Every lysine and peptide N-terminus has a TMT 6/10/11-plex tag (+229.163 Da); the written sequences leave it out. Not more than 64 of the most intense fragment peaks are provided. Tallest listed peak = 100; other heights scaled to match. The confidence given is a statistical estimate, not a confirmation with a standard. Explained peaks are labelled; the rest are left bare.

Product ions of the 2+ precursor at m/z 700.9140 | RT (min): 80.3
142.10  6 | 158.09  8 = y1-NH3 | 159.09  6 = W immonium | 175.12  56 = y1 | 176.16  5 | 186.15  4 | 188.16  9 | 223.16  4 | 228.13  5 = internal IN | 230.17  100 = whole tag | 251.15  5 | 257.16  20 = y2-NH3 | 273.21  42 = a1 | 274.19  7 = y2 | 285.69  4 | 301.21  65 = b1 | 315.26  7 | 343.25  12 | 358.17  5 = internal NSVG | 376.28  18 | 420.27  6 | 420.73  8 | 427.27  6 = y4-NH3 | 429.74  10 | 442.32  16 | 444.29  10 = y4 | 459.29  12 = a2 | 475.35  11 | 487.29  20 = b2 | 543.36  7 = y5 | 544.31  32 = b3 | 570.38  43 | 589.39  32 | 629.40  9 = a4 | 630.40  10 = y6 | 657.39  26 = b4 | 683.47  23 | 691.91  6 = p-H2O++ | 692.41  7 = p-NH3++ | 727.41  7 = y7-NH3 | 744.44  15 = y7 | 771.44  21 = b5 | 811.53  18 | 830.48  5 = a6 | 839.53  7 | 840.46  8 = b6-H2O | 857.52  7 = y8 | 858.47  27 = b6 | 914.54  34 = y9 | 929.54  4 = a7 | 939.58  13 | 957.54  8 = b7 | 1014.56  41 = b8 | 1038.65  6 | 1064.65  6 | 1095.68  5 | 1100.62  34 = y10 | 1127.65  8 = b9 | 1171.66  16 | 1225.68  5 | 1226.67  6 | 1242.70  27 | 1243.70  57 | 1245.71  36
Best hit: AWGINSVGIVR
Certainty: firm
Mods: only the fixed ones | Formula: C61[13C]4H106N17[15N]O16 | Theoretical neutral mass: 1399.8139 Da | Precursor error: -0.3 ppm | Bonds covered: 10 of 10 | Residues the ladder does not order: none
Probably co-isolated: IVQIQQVGPAHLNVK [z=3] - 376.28: y1, 442.32: b2, 475.35: y2, 570.38: b3, 589.39: y3, 683.47: b4, 811.53: b5, 839.53: y5, 939.58: b6, 1038.65: b7, 1064.65: y8, 1095.68: b8

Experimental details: This sample is of Drosophila melanogaster origin. Proteolysis: trypsin. Which instrument and fragmentation? Orbitrap Fusion and HCD.